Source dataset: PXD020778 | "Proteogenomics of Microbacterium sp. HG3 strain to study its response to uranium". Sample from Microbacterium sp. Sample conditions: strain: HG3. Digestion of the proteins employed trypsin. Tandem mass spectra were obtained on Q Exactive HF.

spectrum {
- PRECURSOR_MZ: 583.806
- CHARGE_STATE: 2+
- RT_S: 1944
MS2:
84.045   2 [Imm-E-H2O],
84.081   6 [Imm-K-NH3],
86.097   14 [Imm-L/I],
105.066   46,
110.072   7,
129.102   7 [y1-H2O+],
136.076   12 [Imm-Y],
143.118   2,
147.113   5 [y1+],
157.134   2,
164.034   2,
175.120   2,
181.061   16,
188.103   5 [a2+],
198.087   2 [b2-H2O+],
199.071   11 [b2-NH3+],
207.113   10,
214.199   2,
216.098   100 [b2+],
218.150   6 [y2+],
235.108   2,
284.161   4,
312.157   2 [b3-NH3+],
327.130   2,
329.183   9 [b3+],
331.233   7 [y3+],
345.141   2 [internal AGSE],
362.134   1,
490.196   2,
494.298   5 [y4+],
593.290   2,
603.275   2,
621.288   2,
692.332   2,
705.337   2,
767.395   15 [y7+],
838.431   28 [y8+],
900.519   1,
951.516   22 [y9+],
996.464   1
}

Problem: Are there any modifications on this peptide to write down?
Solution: Negative.

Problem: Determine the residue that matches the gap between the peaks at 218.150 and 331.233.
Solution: The gap equals 113.083 and corresponds to leucine or isoleucine (L/I), which has a residue mass of 113.084.

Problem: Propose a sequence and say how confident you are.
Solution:
1. SQIAGSEYLAK (firm, 99%)

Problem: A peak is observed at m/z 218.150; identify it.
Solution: mz=218.150; ion=y2+; description=the last 2 residues (AK), charge 1+

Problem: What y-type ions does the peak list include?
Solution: y1, y2, y3, y4, y7, y8 and y9.

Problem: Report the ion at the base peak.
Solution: m/z 216.098 is due to b2+, that is, the first 2 residues (SQ), charge 1+.

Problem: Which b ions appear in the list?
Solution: b2 and b3.